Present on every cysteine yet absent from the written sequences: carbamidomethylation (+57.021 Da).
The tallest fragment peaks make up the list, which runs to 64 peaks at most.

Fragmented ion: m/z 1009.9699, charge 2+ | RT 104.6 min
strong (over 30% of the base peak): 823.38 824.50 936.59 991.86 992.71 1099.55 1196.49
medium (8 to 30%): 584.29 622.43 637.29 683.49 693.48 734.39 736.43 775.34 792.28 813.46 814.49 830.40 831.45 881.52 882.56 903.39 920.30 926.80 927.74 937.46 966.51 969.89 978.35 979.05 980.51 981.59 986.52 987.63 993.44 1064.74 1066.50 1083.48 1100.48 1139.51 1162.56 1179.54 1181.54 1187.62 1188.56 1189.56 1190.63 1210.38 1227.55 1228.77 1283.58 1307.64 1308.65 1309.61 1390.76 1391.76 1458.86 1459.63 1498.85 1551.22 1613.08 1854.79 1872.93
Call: (-17.03)-QKDCNYQYISNSFQIK
Match probability: 99%
Modified residues: cyclisation to pyroglutamate on the N-terminus
Elemental formula: C89H131N23O29S
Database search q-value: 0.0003
Neutral mass: 2017.925 Da
Residues whose order the peaks leave open: Q1-N5, S12-I15
Interpreted peaks: {"622.43": "y5", "736.43": "y6", "775.34": "b6-NH3", "792.28": "b6", "823.38": "y7", "824.50": "y7 isotope", "903.39": "b7-NH3", "920.30": "b7", "936.59": "y8", "937.46": "y8 isotope", "1066.50": "b8-NH3", "1083.48": "b8", "1099.55": "y9", "1100.48": "y9 isotope", "1179.54": "b9-NH3", "1196.49": "b9", "1227.55": "y10", "1283.58": "b10", "1390.76": "y11", "1391.76": "y11 isotope", "1854.79": "b15-H2O", "1872.93": "b15"}

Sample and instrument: Species: Canis lupus familiaris. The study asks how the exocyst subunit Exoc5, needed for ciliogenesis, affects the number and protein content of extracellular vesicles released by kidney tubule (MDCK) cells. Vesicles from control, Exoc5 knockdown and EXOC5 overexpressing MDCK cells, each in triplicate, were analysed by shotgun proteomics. EVs from conditioned medium isolated by differential ultracentrifugation (143,000 x g); reduced, alkylated, trypsin-digested with deoxycholate, Strata-X cleanup; nano-LC C18 5–50% acetonitrile gradient on Orbitrap Elite. Sample details: strain: MDCK; material: extracellular vesicles from conditioned medium; medium: MEM with 5% exosome-depleted FBS; extract: ultracentrifugation pellet, tryptic digest. Protease used: trypsin. Run on LTQ Orbitrap Elite. Fragment tolerance: 0.5 m/z.